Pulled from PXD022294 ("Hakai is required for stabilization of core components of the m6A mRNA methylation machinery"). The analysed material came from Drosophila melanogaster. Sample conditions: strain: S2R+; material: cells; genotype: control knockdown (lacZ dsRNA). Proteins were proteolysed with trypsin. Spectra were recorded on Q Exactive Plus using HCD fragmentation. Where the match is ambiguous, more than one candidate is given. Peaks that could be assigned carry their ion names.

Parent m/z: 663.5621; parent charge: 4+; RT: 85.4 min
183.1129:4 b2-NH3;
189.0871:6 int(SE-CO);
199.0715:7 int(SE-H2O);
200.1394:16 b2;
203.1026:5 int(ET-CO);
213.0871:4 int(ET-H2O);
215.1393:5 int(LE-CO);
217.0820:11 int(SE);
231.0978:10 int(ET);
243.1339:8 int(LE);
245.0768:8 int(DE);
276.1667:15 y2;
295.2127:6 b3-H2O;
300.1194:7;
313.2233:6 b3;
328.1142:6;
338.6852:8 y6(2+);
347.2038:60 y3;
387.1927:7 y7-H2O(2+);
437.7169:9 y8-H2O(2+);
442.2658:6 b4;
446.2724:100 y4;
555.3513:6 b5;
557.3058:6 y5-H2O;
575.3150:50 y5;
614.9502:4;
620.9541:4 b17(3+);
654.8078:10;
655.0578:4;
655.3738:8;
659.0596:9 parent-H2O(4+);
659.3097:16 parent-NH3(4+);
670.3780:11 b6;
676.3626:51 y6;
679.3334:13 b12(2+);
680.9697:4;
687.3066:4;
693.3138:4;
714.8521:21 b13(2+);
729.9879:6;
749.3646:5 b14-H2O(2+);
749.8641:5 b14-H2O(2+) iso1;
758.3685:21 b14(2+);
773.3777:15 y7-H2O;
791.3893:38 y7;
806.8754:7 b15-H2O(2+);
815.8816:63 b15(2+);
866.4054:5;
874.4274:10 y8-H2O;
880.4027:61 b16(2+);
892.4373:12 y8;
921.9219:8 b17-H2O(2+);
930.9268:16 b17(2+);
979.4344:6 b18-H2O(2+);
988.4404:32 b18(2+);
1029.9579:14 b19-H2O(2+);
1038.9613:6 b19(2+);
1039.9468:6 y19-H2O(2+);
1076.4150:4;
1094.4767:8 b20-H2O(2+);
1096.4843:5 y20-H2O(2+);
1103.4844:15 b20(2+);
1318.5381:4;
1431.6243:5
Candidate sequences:
  AKLEIDGEERSEASDETDTEVATR, probability 0.99
Chemical formula: C106H175N31O48 | Cleavages seen: 16 of 23 | Observed mass: 2650.219 Da | Order not fixed by the main ion series: A1-K2, G7-E12, T23-R24